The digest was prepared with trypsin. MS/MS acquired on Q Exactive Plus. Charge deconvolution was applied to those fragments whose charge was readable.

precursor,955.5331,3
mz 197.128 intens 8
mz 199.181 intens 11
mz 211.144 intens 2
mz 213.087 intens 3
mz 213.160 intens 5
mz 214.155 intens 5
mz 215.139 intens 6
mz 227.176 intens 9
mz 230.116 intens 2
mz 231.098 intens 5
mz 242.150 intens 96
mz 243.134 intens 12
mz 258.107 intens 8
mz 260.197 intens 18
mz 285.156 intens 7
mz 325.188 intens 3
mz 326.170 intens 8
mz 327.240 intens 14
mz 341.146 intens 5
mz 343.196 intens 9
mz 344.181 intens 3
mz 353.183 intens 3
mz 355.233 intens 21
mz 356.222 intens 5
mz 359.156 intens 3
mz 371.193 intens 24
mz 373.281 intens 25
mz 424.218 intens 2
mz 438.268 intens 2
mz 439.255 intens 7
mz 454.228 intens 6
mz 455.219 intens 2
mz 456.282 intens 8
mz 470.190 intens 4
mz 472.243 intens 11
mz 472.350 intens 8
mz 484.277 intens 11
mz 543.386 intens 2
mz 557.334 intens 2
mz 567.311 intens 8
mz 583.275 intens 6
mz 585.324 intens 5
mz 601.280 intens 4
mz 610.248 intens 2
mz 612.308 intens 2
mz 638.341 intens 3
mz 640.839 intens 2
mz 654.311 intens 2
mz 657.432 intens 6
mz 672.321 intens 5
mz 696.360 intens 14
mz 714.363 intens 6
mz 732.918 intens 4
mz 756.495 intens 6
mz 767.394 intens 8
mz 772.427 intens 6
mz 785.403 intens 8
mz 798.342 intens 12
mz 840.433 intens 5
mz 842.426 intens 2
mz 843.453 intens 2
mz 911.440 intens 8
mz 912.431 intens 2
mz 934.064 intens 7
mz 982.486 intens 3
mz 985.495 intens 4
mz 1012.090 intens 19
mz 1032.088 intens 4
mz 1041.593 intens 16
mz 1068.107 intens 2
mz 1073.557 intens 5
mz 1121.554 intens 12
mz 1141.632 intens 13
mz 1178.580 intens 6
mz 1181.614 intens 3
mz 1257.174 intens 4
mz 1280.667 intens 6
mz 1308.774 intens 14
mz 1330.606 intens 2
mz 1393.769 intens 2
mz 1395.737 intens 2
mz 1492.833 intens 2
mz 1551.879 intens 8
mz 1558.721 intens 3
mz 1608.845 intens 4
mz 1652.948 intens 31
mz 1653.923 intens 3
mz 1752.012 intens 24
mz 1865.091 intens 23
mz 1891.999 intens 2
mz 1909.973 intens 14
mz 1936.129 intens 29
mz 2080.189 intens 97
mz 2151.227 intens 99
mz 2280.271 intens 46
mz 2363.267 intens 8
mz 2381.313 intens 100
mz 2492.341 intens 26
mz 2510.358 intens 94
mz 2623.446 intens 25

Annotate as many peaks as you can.
260.20,y2+
373.28,y3+
472.35,y4+
543.39,y5+
657.43,y6+
756.50,y7+
1308.77,y13+
1652.95,y16+
1752.01,y17+
1865.09,y18+
1936.13,y19+
1012.09,y20++
2080.19,y21+
2151.23,y22+
2280.27,y23+
2381.31,y24+
2510.36,y25+
2623.45,y26+
242.15,b3+
355.23,b4+
484.28,b5+
585.32,b6+
714.36,b7+
785.40,b8+
842.43,b9+
1032.09,y21-NH3++
567.31,b6-H2O+
696.36,b7-H2O+
767.39,b8-H2O+
911.44,b10-H2O+
982.49,b11-H2O+
214.16,a3+
327.24,a4+
456.28,a5+
199.18,int. II-CO
213.09,int. ET-H2O
213.16,int. LV
215.14,int. IE-CO
227.18,int. II
231.10,int. ET
243.13,int. IE
258.11,int. EAG
285.16,int. VNA
326.17,int. IET-H2O
344.18,int. IET
359.16,int. TEAG

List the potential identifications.
GAIIETEAGSALVTSRPGQNGVVNAVLIK
Reliability: almost certain, 99%

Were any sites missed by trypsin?
The peptide contains none.

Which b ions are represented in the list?
b3, b4, b5, b6, b7, b8 and b9.